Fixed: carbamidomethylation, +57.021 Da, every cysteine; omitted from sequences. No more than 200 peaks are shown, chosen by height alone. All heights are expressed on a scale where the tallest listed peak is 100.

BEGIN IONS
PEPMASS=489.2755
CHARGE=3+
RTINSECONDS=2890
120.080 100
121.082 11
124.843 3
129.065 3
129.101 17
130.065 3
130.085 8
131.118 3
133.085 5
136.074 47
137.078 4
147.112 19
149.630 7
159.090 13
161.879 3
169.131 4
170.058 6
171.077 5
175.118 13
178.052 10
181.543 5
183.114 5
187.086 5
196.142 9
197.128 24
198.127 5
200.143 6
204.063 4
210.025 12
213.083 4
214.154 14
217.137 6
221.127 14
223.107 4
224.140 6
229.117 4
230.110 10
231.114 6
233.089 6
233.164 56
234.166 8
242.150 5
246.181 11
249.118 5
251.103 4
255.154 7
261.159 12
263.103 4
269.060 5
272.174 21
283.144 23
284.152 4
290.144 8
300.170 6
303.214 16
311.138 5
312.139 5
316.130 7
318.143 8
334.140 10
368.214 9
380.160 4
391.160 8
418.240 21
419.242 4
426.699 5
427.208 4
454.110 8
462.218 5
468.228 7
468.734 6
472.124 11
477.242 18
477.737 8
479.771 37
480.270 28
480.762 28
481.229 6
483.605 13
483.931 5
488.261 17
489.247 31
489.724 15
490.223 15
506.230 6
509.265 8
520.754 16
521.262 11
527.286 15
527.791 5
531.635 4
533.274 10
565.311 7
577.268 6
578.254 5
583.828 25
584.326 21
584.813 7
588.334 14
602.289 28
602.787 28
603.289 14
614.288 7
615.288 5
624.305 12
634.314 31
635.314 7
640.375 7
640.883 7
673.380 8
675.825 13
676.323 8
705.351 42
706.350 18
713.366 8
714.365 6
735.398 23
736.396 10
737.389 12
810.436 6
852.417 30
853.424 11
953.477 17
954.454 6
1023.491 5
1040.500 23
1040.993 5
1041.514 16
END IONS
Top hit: WLLTAAHCLKPR (90%)
Monoisotopic mass: 1464.8024 Da; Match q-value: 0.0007; From protein: Kallikrein-11 (KLK11, Q9UBX7); Residues: 88-99; Order not fixed by the main ion series: T4-A6, L9-K10
What each peak is:
mz,ion
583.83,y10^2
584.33,y10^2 13C
272.17,y2
477.24,b8^2
953.48,b8
527.29,y9^2
175.12,y1
483.61,prec-17^3
159.09,Imm-W
673.38,y5
468.23,b8-18^2
640.38,y11^2
810.44,y6
300.17,b2
527.79,y9^2 13C

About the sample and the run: Derived from Homo sapiens. Cleavage enzyme: trypsin. Fragment spectra were generated by HCD and measured on Orbitrap Eclipse.